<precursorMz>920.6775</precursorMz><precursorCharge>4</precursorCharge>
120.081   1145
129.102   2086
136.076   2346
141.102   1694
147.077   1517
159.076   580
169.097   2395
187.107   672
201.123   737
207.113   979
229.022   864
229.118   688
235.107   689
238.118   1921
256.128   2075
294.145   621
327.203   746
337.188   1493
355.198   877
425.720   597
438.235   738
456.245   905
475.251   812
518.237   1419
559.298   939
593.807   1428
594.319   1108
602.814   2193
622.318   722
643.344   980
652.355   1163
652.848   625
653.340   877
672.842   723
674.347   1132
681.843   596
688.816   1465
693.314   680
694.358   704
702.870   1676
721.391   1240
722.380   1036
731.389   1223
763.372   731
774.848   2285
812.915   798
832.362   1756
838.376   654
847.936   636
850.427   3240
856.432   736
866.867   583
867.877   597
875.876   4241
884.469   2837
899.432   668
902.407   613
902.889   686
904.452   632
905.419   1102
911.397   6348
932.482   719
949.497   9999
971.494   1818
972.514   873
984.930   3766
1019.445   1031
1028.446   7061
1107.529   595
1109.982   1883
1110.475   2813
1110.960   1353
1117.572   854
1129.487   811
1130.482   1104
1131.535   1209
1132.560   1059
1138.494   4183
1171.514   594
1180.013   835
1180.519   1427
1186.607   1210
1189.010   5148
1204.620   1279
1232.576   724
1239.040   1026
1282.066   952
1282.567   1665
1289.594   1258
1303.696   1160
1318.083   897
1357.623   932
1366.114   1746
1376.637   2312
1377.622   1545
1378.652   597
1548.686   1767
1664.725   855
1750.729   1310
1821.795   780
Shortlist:
#1 KKYSDVEVPASVTGYSFASDGDSGTC(+57.02)SPLRHSFQ, 0.99
PTMs: carbamidomethylation on C26
Molecular formula: C159H239N43O56S
Theoretical neutral mass: 3678.6897 Da
Precursor mass error: -2.4 ppm
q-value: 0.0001
From protein: Alpha-adducin (ADD1, P35611)
Protein positions: 405-438
Protein's organism: Homo sapiens
Observed mass: 3678.681 Da
Stretches of unproven order: Y3-D5, P9-A10, G21-D22, P28-L29, H31-S32
Ion assignments: 120.081 imm(F) | 129.102 b2 2+ | 136.076 imm(Y) | 141.102 PA-CO internal | 147.077 y1 | 159.076 AS internal | 169.097 PA internal | 187.107 SV internal | 201.123 VT internal | 207.113 SF-CO internal | 229.118 VE internal | 235.107 SF internal | 238.118 PAS-H2O internal | 256.128 PAS internal | 294.145 y2 | 355.198 VPAS internal | 425.720 b7 2+ | 456.245 PASVT internal | 475.251 b8 2+ | 518.237 y4 | 559.298 b10 2+ | 593.807 b11-H2O 2+ | 602.814 b11 2+ | 622.318 b5 | 643.344 b12-H2O 2+ | 652.355 b12 2+ | 674.347 y5 | 688.816 y12 2+ | 694.358 b13-NH3 2+ | 702.870 b13 2+ | 721.391 b6 | 722.380 b14-H2O 2+ | 731.389 b14 2+ | 774.848 y14 2+ | 812.915 b15 2+ | 832.362 y15 2+ | 850.427 b7 | 856.432 b16 2+ | 866.867 y16-H2O 2+ | 875.876 y16 2+ | 884.469 y7 | 902.889 y17-NH3 2+ | 911.397 y17 2+ | 932.482 b8-NH3 | 949.497 b8 | 971.494 y8 | 984.930 y18 2+ | 1019.445 y19-H2O 2+ | 1028.446 y19 2+ | 1109.982 y20 2+ | 1110.475 y20 2+ isotope | 1117.572 b10 | 1129.487 y21-H2O 2+ | 1131.535 y9 | 1138.494 y21 2+ | 1180.013 y22-H2O 2+ | 1180.519 y22-H2O 2+ isotope | 1186.607 b11-H2O | 1189.010 y22 2+ | 1204.620 b11 | 1232.576 y10 | 1282.066 y24 2+ | 1282.567 y24 2+ isotope | 1289.594 y11 | 1303.696 b12 | 1366.114 y26 2+ | 1376.637 y12 | 1548.686 y14 | 1750.729 y16 | 1821.795 y17

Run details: The material is from Homo sapiens. enzyme=Lys-N. How were the spectra acquired? On Orbitrap Eclipse, using HCD.